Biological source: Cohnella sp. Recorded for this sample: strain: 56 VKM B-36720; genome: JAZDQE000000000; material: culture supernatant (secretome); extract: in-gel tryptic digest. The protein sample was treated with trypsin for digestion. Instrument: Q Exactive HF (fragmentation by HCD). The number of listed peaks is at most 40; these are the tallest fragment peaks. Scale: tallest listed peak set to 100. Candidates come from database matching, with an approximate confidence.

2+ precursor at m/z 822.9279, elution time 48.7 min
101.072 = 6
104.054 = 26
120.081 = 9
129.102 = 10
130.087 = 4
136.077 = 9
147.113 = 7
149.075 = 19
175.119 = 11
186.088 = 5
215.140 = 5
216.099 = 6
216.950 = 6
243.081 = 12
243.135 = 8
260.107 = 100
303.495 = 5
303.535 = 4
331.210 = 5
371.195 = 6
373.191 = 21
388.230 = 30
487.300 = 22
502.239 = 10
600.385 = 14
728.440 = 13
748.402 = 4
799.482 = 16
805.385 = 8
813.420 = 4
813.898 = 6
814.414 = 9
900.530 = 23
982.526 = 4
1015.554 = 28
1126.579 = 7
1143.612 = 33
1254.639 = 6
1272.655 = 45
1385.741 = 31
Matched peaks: imm. Q = 101.072, imm. M = 104.054, y1 = 175.119, IE-28 internal = 215.140, b2-17 = 243.081, IE internal = 243.135, b2 = 260.107, y3 = 331.210, QIE internal = 371.195, b3 = 373.191, y4 = 388.230, y5 = 487.300, b4 = 502.239, y6 = 600.385, y7 = 728.440, y14-18^2 = 748.402, y8 = 799.482, precursor-17^2 = 814.414, y9 = 900.530, y10 = 1015.554, y11-17 = 1126.579, y11 = 1143.612, y12-18 = 1254.639, y12 = 1272.655, y13 = 1385.741
Proposed sequence: MQIEQDTAQIVGGVR
Chance of being right: 99%
PTMs: none
Calculated mass: 1643.8301 Da
Precursor mass error: +6.8 ppm
Protein: Chorismate synthase (aroC, A0ABT6TF72)
Precursor neutral mass: 1643.841 Da